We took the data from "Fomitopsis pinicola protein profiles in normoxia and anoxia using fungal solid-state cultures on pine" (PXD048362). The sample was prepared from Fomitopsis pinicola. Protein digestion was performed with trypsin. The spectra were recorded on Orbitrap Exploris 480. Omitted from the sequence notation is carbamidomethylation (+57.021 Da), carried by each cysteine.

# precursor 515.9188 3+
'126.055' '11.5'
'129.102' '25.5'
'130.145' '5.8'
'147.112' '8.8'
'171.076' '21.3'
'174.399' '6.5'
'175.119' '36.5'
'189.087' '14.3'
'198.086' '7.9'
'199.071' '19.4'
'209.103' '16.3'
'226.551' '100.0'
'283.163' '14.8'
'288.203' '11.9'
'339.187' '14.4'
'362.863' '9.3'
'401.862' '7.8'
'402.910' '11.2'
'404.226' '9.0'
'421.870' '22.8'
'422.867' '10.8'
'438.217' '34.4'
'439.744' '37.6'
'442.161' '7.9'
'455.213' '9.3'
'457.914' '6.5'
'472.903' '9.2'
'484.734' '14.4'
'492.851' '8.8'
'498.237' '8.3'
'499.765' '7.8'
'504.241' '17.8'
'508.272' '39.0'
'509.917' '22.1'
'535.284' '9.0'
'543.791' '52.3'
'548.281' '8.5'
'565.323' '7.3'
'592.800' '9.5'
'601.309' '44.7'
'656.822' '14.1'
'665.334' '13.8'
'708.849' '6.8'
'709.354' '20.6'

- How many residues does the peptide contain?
  Residues: 13.

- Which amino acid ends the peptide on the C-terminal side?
  Arginine (R).

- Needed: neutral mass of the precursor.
  By the relation M = (m/z − 1.00728) × 3, M is 1544.735 Da.

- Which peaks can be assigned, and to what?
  {"175.12": "y1 +R", "565.32": "y4 +SFR", "283.16": "y4 2+", "404.23": "y6 2+ +IE", "439.74": "y7 2+ +A", "508.27": "y8 2+ +H", "543.79": "y9 2+ +A", "601.31": "y10 2+ +D", "665.33": "y11 2+ +Q", "708.85": "y12 2+ +S", "472.90": "y12 3+", "499.77": "y8-NH3 2+", "535.28": "y9-NH3 2+", "656.82": "y11-NH3 2+", "199.07": "b2-H2O", "189.09": "a2", "509.92": "p-H2O 3+", "209.10": "AH internal"}

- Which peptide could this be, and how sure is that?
  ESQDAHAIESFRR - 0.99